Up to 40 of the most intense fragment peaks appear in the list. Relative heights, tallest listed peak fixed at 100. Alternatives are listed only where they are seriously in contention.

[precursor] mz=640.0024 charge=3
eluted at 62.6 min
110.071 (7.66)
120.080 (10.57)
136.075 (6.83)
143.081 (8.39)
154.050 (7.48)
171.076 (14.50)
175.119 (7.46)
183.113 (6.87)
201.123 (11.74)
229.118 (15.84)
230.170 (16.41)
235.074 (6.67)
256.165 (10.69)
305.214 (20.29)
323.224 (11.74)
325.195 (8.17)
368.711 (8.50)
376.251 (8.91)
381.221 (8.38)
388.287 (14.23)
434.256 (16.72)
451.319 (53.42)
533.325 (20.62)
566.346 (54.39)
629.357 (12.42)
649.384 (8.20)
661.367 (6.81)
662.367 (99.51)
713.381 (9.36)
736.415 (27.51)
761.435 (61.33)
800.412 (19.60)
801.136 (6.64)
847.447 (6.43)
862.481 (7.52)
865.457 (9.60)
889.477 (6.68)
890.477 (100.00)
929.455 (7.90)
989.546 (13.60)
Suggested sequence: (+304.21)-EVEVEVESM(+15.99)DK(+304.21) (confidence 99%)
Modifications: a TMTpro tag on the N-terminus, oxidation on M9 and a TMTpro tag on K11; Chemical formula: C69[13C]14H138N14[15N]4O30S; Theoretical neutral mass: 1916.9898 Da; Mass error: -2.3 ppm; Share of listed intensity explained: 74%; Cleavages seen: 10 of 10; Protein: Staphylococcal nuclease domain-containing protein 1 (SND1, Q7KZF4); Location: 593-603; Taxon: Homo sapiens; Residues the ladder does not order: none
Fragment annotation: 201.123: int VE-CO | 229.118: int VE | 235.074: int SM(+15.99) | 305.214: whole tag | 434.256: b1 | 451.319: y1 | 533.325: b2 | 566.346: y2 | 649.384: y3-CH4SO | 662.367: b3 | 713.381: y3 | 736.415: y4-CH4SO | 761.435: b4 | 800.412: y4 | 862.481: a5 | 865.457: y5-CH4SO | 890.477: b5 | 929.455: y5 | 989.546: b6

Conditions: The sample was obtained from Homo sapiens. Protease: trypsin. Mass spectrometer: Orbitrap Exploris 480. Fragmentation method: HCD.